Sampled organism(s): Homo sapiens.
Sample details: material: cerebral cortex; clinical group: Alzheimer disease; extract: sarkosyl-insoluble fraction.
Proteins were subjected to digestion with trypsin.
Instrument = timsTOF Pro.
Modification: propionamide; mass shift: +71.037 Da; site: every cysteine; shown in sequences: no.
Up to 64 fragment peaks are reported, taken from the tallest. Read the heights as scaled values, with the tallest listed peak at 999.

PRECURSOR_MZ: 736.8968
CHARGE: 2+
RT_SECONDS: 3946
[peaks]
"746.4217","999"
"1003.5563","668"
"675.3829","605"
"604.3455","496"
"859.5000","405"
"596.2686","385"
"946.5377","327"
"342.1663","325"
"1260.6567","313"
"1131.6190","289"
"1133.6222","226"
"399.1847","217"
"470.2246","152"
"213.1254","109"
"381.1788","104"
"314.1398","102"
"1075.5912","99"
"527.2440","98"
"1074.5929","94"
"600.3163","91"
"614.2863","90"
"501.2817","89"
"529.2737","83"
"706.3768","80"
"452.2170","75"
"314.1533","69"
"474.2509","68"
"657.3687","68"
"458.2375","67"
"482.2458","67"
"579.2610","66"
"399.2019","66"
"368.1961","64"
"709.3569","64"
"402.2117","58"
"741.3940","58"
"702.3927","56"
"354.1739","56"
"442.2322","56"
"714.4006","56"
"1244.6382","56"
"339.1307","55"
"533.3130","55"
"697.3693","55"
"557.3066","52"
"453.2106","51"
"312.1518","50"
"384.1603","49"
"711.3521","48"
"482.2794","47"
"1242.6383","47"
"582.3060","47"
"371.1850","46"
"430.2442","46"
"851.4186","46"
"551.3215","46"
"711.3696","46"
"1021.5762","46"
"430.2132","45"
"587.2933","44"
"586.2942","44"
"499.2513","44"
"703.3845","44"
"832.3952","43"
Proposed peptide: EPPVKANGLPAGPEP, 50% or something unlisted, 50%
Matched peaks:
342.1663  y3
381.1788  y4-H2O
399.1847  y4
452.2170  y5-H2O
470.2246  y5
533.3130  b5-H2O
551.3215  b5
557.3066  b12-H2O++
604.3455  b6-H2O
851.4186  y9
1003.5563  b10
1074.5929  b11
1075.5912  b11 iso1
1131.6190  b12